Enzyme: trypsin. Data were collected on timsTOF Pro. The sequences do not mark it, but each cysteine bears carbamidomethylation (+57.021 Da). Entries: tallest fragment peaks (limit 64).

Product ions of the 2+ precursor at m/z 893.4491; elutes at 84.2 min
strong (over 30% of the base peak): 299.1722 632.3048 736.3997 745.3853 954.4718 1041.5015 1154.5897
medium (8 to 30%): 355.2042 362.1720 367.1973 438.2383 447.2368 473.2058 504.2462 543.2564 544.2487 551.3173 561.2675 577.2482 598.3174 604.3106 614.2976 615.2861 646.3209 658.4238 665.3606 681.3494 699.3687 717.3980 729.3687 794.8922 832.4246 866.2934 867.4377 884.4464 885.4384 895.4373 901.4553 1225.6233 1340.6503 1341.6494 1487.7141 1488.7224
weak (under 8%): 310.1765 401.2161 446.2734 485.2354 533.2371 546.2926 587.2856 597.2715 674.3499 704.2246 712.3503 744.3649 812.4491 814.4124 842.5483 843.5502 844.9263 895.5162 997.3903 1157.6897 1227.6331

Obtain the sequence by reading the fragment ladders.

In neutral form, the 2+ precursor at m/z 893.4491 has a mass of 1784.884 Da.

For the y series, read from the C-terminus and start from water plus a proton (19.018):
y2 310.1765: +291.1587 = possibly K + Y (order not shown)
y3 367.1973: +57.0208 = G
y4 438.2383: +71.0410 = A
y5 551.3173: +113.0790 = L/I
y6 665.3606: +114.0433 = N
y7 736.3997: +71.0391 = A
y8 867.4377: +131.0380 = M
y9 954.4718: +87.0341 = S
y10 1041.5015: +87.0297 = S
y11 1154.5897: +113.0882 = L/I
y12 1225.6233: +71.0336 = A
y13 1340.6503: +115.0270 = D
y14 1487.7141: +147.0638 = F
MH+ exceeds the last y ion by 298.18, corresponding to an unread stretch

From the N-terminus, the b series, with one proton (1.007) as its origin:
b 299.1722: +298.1649 = an unread stretch
b 561.2675: +262.0953 = possibly D + F, or M + M (order not shown)
b 632.3048: +71.0373 = A
b 745.3853: +113.0805 = L/I
b 832.4246: +87.0393 = S

Partial sequence: <298.1649>FDALSSMANLAG<291.1587>. L is written for L/I.

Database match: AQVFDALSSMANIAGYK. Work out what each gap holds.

The gap of 298.1649 is AQV, calculated 298.164.
The gap of 291.1587 is YK, calculated 291.158.
Its calculated mass is 1784.877 Da, and the precursor gives 1784.884.

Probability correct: 0.99
What each peak is: y2 (310.18), y3 (367.20), y4 (438.24), y5 (551.32), y6 (665.36), y7 (736.40), y8 (867.44), y9 (954.47), y10 (1041.50), y11 (1154.59), y12 (1225.62), y13 (1340.65), y14 (1487.71), y14++ (744.36), b3 (299.17), b5 (561.27), b6 (632.30), b7 (745.39), b8 (832.42), y12-H2O++ (604.31), b5-H2O (543.26), b6-H2O (614.30), b8-H2O (814.41), a7 (717.40), precursor-H2O++ (884.45), internal VFD (362.17), y13 M+1 (1341.65), y14 M+1 (1488.72)